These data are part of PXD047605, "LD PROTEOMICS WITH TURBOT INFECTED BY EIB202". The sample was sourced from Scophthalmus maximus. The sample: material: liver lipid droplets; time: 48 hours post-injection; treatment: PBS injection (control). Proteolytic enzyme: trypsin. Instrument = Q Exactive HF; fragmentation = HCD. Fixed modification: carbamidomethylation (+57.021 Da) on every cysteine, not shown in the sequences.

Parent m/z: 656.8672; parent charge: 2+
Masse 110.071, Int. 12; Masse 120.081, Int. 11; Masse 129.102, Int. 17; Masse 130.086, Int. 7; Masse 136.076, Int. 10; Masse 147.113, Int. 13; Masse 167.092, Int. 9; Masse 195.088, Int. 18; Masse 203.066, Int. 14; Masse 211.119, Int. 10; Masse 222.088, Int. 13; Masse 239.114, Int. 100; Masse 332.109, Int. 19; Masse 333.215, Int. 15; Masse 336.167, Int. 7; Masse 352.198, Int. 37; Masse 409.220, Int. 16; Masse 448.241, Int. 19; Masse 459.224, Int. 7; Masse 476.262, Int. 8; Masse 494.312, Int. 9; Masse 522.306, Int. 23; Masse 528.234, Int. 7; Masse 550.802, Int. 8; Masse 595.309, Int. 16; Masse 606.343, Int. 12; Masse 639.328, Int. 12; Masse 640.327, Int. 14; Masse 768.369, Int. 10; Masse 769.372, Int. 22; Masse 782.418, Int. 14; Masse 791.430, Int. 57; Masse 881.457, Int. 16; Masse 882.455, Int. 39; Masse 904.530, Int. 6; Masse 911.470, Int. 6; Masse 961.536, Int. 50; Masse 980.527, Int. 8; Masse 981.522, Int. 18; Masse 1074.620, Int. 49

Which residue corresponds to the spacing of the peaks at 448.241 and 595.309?
Spacing 147.068 -> phenylalanine (F), residue mass 147.068.

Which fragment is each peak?
imm(H): 110.071
imm(F): 120.081
y1-H2O: 129.102
y1-NH3: 130.086
y1: 147.113
internal N(deam)S: 203.066
a2: 211.119
b2: 239.114
y3: 333.215
b3: 352.198
b4: 409.220
y4: 448.241
internal PVFN(deam): 459.224
a5: 494.312
b5: 522.306
y5: 595.309
y11^2: 606.343
y7: 791.430
y9: 961.536
b9: 980.527
y10: 1074.620

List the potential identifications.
{"THLGLPVFN(deam)SVK": "very high, 99%"}

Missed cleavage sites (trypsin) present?
Missed sites: 0.

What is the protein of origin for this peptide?
Succinate--CoA ligase [ADP/GDP-forming] subunit alpha, mitochondrial (SUCLG1, A0A6A4T5B8), residues 35 to 46.